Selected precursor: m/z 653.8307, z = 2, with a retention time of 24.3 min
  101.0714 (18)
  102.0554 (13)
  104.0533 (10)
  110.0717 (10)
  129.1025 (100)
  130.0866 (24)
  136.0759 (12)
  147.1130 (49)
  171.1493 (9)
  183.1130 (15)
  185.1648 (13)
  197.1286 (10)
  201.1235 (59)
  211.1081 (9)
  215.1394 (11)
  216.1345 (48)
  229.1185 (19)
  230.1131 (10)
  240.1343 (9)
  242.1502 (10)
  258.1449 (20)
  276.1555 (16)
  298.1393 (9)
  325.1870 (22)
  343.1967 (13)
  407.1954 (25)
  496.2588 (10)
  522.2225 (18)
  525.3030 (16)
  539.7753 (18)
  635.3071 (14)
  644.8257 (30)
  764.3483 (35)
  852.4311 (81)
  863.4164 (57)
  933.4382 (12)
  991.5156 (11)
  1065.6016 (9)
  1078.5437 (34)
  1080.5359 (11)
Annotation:
y1-H2O	129.1025
a2	201.1235
y7	863.4164
y1	147.1130
internal SK	216.1345
y6	764.3483
y9	1078.5437
prec-H2O++	644.8257
y3	407.1954
y1-NH3	130.0866
y2-H2O	258.1449
b2	229.1185
y9++	539.7753
y4	522.2225
b5-H2O	525.3030
y2	276.1555
y5	635.3071
a1	102.0554
y8	991.5156
Imm-M	104.0533
y8++	496.2588
b2-H2O	211.1081
b3-H2O	298.1393
Match: EVSKVEIDMEK
Est. probability: 99%
Mods: none | Formula: C55H95N13O21S | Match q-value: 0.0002 | Protein: Copper transport protein ATOX1 (LOC116308773, A0A6P8J5W7) | Residues: 29-39 | Measured neutral mass: 1305.647 Da | Stretches of unproven order: E1-V2

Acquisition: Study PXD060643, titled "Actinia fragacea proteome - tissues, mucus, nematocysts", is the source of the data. Species: Actinia fragacea. The digest was prepared with trypsin. Recorded with HCD fragmentation (instrument: Q Exactive HF).